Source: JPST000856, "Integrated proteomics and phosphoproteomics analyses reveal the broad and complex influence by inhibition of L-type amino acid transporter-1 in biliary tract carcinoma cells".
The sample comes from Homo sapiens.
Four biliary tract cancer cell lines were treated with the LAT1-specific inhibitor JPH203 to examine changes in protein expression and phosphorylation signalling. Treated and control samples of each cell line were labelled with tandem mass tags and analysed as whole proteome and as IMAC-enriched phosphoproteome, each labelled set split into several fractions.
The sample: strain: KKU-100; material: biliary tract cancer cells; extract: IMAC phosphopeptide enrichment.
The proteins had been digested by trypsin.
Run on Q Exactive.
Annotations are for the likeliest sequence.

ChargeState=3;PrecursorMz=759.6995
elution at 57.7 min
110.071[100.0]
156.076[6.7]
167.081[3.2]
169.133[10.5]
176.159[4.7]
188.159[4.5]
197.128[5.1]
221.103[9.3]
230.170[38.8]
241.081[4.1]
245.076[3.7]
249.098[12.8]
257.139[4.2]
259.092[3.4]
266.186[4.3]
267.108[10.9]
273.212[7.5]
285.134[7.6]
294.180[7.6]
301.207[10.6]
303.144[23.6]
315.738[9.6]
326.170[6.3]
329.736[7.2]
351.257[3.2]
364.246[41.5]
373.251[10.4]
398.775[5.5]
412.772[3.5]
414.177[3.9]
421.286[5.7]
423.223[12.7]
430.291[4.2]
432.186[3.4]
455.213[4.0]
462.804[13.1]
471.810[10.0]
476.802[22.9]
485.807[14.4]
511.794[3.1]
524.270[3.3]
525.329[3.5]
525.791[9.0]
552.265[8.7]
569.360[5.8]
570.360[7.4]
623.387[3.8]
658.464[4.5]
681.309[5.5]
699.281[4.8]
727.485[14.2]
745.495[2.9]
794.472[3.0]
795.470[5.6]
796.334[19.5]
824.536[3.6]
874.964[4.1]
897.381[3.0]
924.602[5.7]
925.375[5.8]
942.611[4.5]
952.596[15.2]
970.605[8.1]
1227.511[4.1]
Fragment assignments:
303.144  y2
432.186  y3
1227.511  y10
301.207  b1
658.464  b2
329.736  b2²⁺
525.791  b5²⁺
285.134  y2-H2O
414.177  y3-H2O
727.485  b3-H3PO4
364.246  b3-H3PO4²⁺
824.536  b4-H3PO4
412.772  b4-H3PO4²⁺
952.596  b5-H3PO4
476.802  b5-H3PO4²⁺
525.329  b6-H3PO4²⁺
623.387  b8-H3PO4²⁺
273.212  a1
169.133  internal PV-CO
197.128  internal PV
241.081  internal EE-H2O
245.076  internal ED
249.098  internal EH-H2O
259.092  internal EE
267.108  internal EH
294.180  internal PPV
326.170  internal PVE
423.223  internal PPVE
455.213  internal PVEE
552.265  internal PPVEE
681.309  internal PPVEEE
699.281  internal PVEEED
110.071  imm(H)
230.170  intact tag
Call: [+229.1629]-AK[+229.1629]S[+79.9663]PQPPVEEEDEHF
Conf.: very strong, 99%
Also possible: -
Modified residues: a TMT 6/10/11-plex tag on the N-terminus, a TMT 6/10/11-plex tag on K2 and phosphorylation on S3
Elemental formula: C92[13C]8H152N21[15N]2O35P
Theoretical neutral mass: 2276.0768 Da
Mass error: -0.1 ppm
Intensity explained: 69%
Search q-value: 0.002
Protein match: Heterogeneous nuclear ribonucleoprotein U (HNRNPU, Q00839)
Protein positions: 269-283
Termini: one end was not made by the enzyme